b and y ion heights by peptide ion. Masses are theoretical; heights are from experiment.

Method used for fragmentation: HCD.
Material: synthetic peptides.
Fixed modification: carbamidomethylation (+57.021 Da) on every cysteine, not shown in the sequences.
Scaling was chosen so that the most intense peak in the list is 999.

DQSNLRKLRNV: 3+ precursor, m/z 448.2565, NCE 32
244.0928 Th, 70 b2
388.2303 Th, 30 y3
393.2589 Th, 20 y6(2+)
449.8009 Th, 50 y7(2+)
501.3144 Th, 190 y4
506.8224 Th, 120 y8(2+)
550.3384 Th, 999 y9(2+)
556.3202 Th, 100 b9(2+)
614.3677 Th, 60 y10(2+)
629.4093 Th, 30 y5

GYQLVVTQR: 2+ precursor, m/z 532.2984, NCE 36
175.1190 Th, 200 y1
221.0921 Th, 270 b2
303.1775 Th, 90 y2
349.1506 Th, 420 b3
404.2252 Th, 390 y3
462.2347 Th, 70 b4
503.2936 Th, 829 y4
602.3621 Th, 999 y5
715.4461 Th, 899 y6
843.5047 Th, 290 y7

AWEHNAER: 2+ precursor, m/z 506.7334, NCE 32
175.1190 Th, 320 y1
258.1237 Th, 470 b2
313.6539 Th, 400 y5(2+)
375.1987 Th, 210 y3
378.1752 Th, 100 y6(2+)
471.2148 Th, 240 y7(2+)
489.2416 Th, 430 y4
626.3005 Th, 759 y5
755.3431 Th, 999 y6

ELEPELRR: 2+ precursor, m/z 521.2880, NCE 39
175.1190 Th, 559 y1
243.1339 Th, 240 b2
287.1770 Th, 10 y4(2+)
335.7034 Th, 999 y5(2+)
400.2247 Th, 110 y6(2+)
444.3041 Th, 80 y3
456.7667 Th, 170 y7(2+)
670.3995 Th, 220 y5
799.4421 Th, 50 y6
867.4570 Th, 40 b7

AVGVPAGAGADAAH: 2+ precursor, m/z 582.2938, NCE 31
156.0768 Th, 70 y1
171.1128 Th, 220 b2
227.1139 Th, 20 y2
228.1343 Th, 639 b3
298.1510 Th, 30 y3
327.2027 Th, 190 b4
413.1779 Th, 30 y4
419.1961 Th, 539 y10(2+)
468.7303 Th, 20 y11(2+)
484.2150 Th, 10 y5
541.2365 Th, 80 y6
612.2736 Th, 40 y7
669.2951 Th, 130 y8
740.3322 Th, 80 y9
837.3849 Th, 999 y10
993.4749 Th, 50 y12

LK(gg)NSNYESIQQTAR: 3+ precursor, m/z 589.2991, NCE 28
175.1190 Th, 80 y1
238.1348 Th, 10 y4(2+)
246.1561 Th, 90 y2
302.1641 Th, 60 y5(2+)
336.1772 Th, 30 b5(2+)
347.2037 Th, 210 y3
356.2292 Th, 80 b2
358.7061 Th, 50 y6(2+)
402.2221 Th, 20 y7(2+)
417.7089 Th, 70 b6(2+)
470.2722 Th, 30 b3
475.2623 Th, 480 y4
482.2302 Th, 50 b7(2+)
525.7462 Th, 50 b8(2+)
557.3042 Th, 30 b4
603.3209 Th, 999 y5
646.3175 Th, 20 b10(2+)
671.3471 Th, 300 b5
710.3468 Th, 10 b11(2+)
716.4050 Th, 220 y6
803.4370 Th, 749 y7
826.9030 Th, 10 y13(2+)
834.4105 Th, 220 b6
932.4796 Th, 180 y8
963.4531 Th, 80 b7
1050.4851 Th, 170 b8
1095.5430 Th, 10 y9
1163.5691 Th, 30 b9
1291.6277 Th, 10 b10

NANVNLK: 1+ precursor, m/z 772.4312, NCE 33
147.1128 Th, 150 y1
186.0873 Th, 719 b2
260.1969 Th, 180 y2
300.1302 Th, 769 b3
374.2398 Th, 999 y3
399.1987 Th, 659 b4
473.3082 Th, 440 y4
513.2416 Th, 400 b5
587.3511 Th, 350 y5
626.3256 Th, 460 b6
658.3882 Th, 130 y6

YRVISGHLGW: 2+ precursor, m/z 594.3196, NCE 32
205.0972 Th, 140 y1
262.1186 Th, 170 y2
320.1717 Th, 30 b2
375.2027 Th, 50 y3
407.2219 Th, 999 b7(2+)
419.2401 Th, 10 b3
463.7640 Th, 190 b8(2+)
492.2747 Th, 310 b9(2+)
512.2616 Th, 20 y4
532.3242 Th, 40 b4
569.2831 Th, 10 y5
619.3562 Th, 40 b5
656.3151 Th, 20 y6
676.3777 Th, 519 b6
813.4366 Th, 569 b7
868.4676 Th, 20 y8
926.5207 Th, 50 b8
983.5421 Th, 30 b9

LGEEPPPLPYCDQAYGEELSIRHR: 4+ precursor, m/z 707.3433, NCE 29
171.1128 Th, 59 b2
175.1190 Th, 129 y1
300.1554 Th, 82 b3
391.2432 Th, 24 y6(2+)
429.1980 Th, 141 b4
455.7645 Th, 35 y7(2+)
526.2507 Th, 247 b5
548.7965 Th, 153 y9(2+)
578.6057 Th, 35 y14(3+)
623.3035 Th, 400 b6
630.3282 Th, 341 y10(2+)
632.9601 Th, 24 y15(3+)
665.3110 Th, 835 y16(3+)
665.8467 Th, 317 y11(2+)
720.3563 Th, 141 b7
729.8760 Th, 294 y12(2+)
767.7075 Th, 282 y19(3+)
781.4791 Th, 24 y6
787.3895 Th, 376 y13(2+)
800.0585 Th, 200 y20(3+)
833.4404 Th, 458 b8
867.4048 Th, 540 y14(2+)
948.9365 Th, 329 y15(2+)
997.4629 Th, 999 y16(2+)
1054.0049 Th, 35 y17(2+)
1093.5564 Th, 35 b10
1096.5858 Th, 24 y9
1102.5312 Th, 82 y18(2+)
1151.0576 Th, 24 y19(2+)

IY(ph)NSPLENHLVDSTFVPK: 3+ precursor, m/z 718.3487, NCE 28
147.1128 Th, 110 y1
244.1656 Th, 999 y2
343.2340 Th, 40 y3
357.1210 Th, 410 b2
471.1639 Th, 160 b3
558.1960 Th, 220 b4
571.8138 Th, 40 y10(2+)
574.7422 Th, 120 b9(2+)
631.2843 Th, 50 b10(2+)
678.3821 Th, 50 y6
693.3566 Th, 40 y12(2+)
738.3320 Th, 110 b12(2+)
793.4091 Th, 60 y7
798.4250 Th, 320 y14(2+)
841.9410 Th, 160 y15(2+)
892.4775 Th, 230 y8
898.9625 Th, 330 y16(2+)
1005.5615 Th, 150 y9
1020.4774 Th, 150 y17(2+)

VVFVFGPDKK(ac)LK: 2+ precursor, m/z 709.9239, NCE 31
147.1128 Th, 170 y1
199.1441 Th, 519 b2
260.1969 Th, 80 y2
346.2125 Th, 829 b3
385.7422 Th, 30 y6(2+)
414.2529 Th, 80 y7(2+)
430.3024 Th, 120 y3
445.2809 Th, 110 b4
487.7871 Th, 350 y8(2+)
537.3213 Th, 270 y9(2+)
558.3973 Th, 190 y4
610.8555 Th, 699 y10(2+)
660.3897 Th, 170 y11(2+)
770.4771 Th, 280 y6
827.4985 Th, 829 y7
974.5670 Th, 999 y8
1073.6354 Th, 320 y9
1159.6510 Th, 70 b10
1220.7037 Th, 360 y10
1272.7351 Th, 60 b11

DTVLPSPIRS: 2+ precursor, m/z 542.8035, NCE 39
217.0819 Th, 180 b2
262.1510 Th, 20 y2
316.1503 Th, 120 b3
328.6899 Th, 70 y6(2+)
472.2878 Th, 120 y4
559.3198 Th, 80 y5
656.3726 Th, 999 y6
769.4567 Th, 140 y7
868.5251 Th, 30 y8

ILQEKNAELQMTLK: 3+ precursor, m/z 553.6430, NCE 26
147.1128 Th, 83 y1
227.1754 Th, 389 b2
260.1969 Th, 55 y2
355.2340 Th, 55 b3
361.2445 Th, 55 y3
367.2175 Th, 55 y6(2+)
399.2294 Th, 14 b7(2+)
463.7507 Th, 42 b8(2+)
492.2850 Th, 125 y4
520.2928 Th, 14 b9(2+)
584.3220 Th, 14 b10(2+)
588.3263 Th, 111 y10(2+)
620.3436 Th, 208 y5
652.8476 Th, 208 y11(2+)
716.8768 Th, 999 y12(2+)
726.4145 Th, 14 b6
733.4277 Th, 305 y6
773.4189 Th, 874 y13(2+)
797.4516 Th, 55 b7
862.4703 Th, 125 y7
926.4942 Th, 125 b8
933.5074 Th, 69 y8
1047.5503 Th, 97 y9
1175.6453 Th, 14 y10